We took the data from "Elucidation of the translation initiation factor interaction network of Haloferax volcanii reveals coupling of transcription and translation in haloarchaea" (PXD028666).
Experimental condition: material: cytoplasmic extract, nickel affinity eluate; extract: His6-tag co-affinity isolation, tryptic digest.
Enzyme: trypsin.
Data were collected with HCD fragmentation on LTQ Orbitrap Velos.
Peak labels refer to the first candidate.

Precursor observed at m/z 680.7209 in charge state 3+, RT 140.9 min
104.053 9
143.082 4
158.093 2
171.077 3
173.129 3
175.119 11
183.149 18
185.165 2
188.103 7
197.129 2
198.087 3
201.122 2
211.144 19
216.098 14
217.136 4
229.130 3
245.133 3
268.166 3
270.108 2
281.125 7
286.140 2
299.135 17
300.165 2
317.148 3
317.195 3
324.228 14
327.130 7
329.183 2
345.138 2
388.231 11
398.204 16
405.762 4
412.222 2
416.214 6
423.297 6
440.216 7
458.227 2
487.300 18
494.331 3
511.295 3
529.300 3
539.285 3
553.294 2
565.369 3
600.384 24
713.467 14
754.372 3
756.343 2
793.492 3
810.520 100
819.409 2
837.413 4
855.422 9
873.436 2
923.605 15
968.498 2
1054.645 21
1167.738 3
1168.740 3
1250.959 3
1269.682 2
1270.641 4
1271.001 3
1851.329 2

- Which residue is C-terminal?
  Arginine (R)

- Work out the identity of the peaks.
  y1 (175.12) | y3 (317.20) | y4 (388.23) | y5 (487.30) | y6 (600.38) | y7 (713.47) | y8 (810.52) | y8(2+) (405.76) | y9 (923.61) | y10 (1054.65) | y11 (1167.74) | b2 (216.10) | b3 (317.15) | b4 (416.21) | b5 (529.30) | b9 (873.44) | y1-NH3 (158.09) | y2-NH3 (229.13) | y3-NH3 (300.17) | y8-NH3 (793.49) | b2-H2O (198.09) | b3-H2O (299.14) | b4-H2O (398.20) | b8-H2O (754.37) | b9-H2O (855.42) | b10-H2O (968.50) | a2 (188.10) | internal AA (143.08) | internal TV-CO (173.13) | internal LP-CO (183.15) | internal TV (201.12) | internal LP (211.14) | internal IM-CO (217.14) | internal IM (245.13) | internal LGD (286.14) | internal LPL (324.23) | internal GDAT (345.14) | internal PLLV (423.30) | internal PLLVA (494.33) | internal PLLVAA (565.37) | immonium M (104.05) | y11 iso1 (1168.74)

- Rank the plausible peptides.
  NTTVLGDATIMLPLLVAAAR
Chance of being right: 0.99

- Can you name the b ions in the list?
  b2, b3, b4, b5 and b9.

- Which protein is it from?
  Deoxyhypusine synthase (JK351_15705, A0A8T5CR17), residues 336 to 355; it is shared, with other genes numbering 1.

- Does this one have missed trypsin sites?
  There are none.